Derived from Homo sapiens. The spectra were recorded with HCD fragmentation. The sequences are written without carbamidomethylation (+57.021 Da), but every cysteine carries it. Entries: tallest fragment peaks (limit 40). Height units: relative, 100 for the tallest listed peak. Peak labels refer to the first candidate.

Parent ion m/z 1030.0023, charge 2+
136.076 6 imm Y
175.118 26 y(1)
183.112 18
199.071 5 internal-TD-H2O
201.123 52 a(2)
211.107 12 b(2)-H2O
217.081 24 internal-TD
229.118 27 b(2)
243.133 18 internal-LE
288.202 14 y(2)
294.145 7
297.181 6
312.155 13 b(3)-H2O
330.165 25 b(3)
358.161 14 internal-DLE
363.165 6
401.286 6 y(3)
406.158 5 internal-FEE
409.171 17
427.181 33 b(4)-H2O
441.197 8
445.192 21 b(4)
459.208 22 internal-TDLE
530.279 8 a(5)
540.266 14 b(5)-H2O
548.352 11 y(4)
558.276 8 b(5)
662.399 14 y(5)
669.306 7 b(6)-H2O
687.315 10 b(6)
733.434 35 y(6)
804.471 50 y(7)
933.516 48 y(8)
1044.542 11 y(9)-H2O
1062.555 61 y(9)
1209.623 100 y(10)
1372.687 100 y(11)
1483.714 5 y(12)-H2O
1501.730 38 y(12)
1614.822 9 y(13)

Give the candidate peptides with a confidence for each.
EVTDLEYFEEAANFLLR (high, 99%)

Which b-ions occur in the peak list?
b2, b3, b4, b5 and b6.

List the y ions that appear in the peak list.
y1, y2, y3, y4, y5, y6, y7, y8, y9, y10, y11, y12 and y13.

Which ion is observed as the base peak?
The signal at m/z 1372.687 is annotated y(11): the last 11 residues (YFEEAANFLLR), charge 1+.

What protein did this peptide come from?
Bile acid-CoA:amino acid N-acyltransferase (BAAT, Q14032), residues 204 to 220.